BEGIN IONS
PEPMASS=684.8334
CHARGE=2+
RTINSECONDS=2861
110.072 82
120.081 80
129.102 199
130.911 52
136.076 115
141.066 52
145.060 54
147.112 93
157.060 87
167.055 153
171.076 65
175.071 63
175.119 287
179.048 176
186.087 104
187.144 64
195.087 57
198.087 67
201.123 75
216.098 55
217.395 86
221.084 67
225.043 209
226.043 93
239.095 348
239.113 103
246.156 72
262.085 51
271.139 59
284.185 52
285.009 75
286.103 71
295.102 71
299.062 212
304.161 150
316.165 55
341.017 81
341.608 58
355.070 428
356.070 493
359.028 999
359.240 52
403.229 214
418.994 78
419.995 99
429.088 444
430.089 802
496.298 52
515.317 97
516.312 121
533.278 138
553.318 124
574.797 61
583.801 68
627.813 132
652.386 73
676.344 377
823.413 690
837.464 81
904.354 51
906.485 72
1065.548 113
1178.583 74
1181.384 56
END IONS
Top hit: DSTK(gg)FC(cam)IVER (0.99)
Chemical formula: C57H93N17O20S; Calculated monoisotopic mass: 1367.6503 Da; Explained intensity: 25%; Bond coverage: 8 of 9; From protein: Dimeric alpha-beta barrel (A0A0F7SGM0); Location: 47-56
Fragment matches:
- 823.413: y6
- 676.344: y5
- 175.119: y1
- 403.229: y3
- 304.161: y2
- 533.278: y7²⁺
- 516.312: y4
- 1065.548: y7
- 120.081: Imm-F
- 286.103: b3-H2O
- 583.801: y8²⁺
- 175.071: a2
- 574.797: y8-H2O²⁺

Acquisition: The sample is from Phaffia rhodozyma. Sample conditions: strain: CBS 6938; material: cells; time: 12 h culture; extract: K-ε-GG ubiquitin remnant peptide enrichment. Peptides were produced with trypsin as the protease. Data were collected with HCD fragmentation on Q Exactive HF-X.